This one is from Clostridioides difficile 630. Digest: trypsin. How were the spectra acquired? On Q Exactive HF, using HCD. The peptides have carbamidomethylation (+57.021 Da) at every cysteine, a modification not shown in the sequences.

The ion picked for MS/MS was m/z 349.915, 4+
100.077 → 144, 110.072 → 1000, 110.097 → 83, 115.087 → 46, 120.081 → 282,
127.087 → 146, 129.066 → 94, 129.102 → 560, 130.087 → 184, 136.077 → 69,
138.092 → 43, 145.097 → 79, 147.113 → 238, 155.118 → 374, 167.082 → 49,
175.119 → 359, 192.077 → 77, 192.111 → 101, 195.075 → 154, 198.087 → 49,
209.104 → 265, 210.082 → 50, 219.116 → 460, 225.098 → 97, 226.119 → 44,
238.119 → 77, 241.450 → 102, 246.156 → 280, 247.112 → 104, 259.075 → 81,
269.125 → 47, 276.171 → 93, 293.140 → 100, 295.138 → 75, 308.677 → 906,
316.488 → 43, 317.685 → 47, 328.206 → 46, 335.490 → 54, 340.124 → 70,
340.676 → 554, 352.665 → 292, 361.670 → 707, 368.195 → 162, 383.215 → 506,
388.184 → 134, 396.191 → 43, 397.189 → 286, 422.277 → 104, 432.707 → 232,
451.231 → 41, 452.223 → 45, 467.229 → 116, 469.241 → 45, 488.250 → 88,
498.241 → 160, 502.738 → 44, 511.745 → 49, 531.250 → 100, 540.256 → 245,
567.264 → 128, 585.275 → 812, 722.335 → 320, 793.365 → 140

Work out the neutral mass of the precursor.
With 1.00728 as the proton mass, (m/z − 1.00728) × 4 = 1395.631 Da.

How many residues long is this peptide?
The peptide has 14 residues.

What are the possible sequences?
M(ox)VAGGTAAHSDHAR
Posterior probability: 99%

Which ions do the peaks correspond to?
imm(H) 110.07 | AG internal 129.07 | y1 175.12 | y3(2+) 192.11 | AH internal 209.10 | a2 219.12 | HS internal 225.10 | y6(3+) 241.45 | y2 246.16 | b2 247.11 | y5(2+) 293.14 | HSD internal 340.12 | y6-H2O(2+) 352.67 | y6(2+) 361.67 | b5-CH4SO 368.20 | y3 383.22 | y7-H2O(2+) 388.18 | y7(2+) 397.19 | y8(2+) 432.71 | b6-CH4SO 469.24 | y4 498.24 | y10-H2O(2+) 502.74 | y10(2+) 511.75 | y11-H2O(2+) 531.25 | y11(2+) 540.26 | y5-H2O 567.26 | y5 585.28 | y6 722.34 | y7 793.37

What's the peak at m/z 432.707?
Peak m/z 432.707 -> y8(2+): the last 8 residues (AAHSDHAR), charge 2+.

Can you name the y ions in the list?
y1, y2, y3, y4, y5, y6, y7, y8, y10 and y11.

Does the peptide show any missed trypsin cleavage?
Count: 0.

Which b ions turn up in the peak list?
b2.